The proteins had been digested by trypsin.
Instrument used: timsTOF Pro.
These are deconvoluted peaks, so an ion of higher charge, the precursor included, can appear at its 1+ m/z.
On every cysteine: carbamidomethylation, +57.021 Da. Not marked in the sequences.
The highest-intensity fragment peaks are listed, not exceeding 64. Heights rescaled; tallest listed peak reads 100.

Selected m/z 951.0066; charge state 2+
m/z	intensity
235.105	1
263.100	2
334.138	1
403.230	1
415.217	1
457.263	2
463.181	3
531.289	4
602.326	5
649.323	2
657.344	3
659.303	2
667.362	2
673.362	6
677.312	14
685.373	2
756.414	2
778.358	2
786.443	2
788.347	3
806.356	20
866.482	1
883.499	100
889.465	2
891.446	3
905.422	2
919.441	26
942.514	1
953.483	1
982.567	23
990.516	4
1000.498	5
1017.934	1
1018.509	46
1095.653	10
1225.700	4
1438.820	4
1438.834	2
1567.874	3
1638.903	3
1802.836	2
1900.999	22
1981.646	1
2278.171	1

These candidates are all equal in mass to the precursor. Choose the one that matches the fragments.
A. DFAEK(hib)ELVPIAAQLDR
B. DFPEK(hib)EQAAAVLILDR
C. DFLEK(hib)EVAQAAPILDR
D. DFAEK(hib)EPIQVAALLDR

A

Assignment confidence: 0.90
Fragment assignments: 235.105: a2+, 263.100: b2+, 334.138: b3+, 403.230: y3+, 415.217: AEK(hib) internal, 457.263: K(hib)EL internal, 463.181: b4+, 531.289: y4+, 602.326: y5+, 649.323: a5+, 659.303: b5-H2O+, 673.362: y6+, 677.312: b5+, 778.358: a6+, 786.443: y7+, 788.347: b6-H2O+, 806.356: b6+, 883.499: y8+, 891.446: a7+, 919.441: b7+, 982.567: y9+, 990.516: a8+, 1000.498: b8-H2O+, 1018.509: b8+, 1095.653: y10+, 1438.820: y12+, 1567.874: y13+, 1638.903: y14+, 1900.999: parent+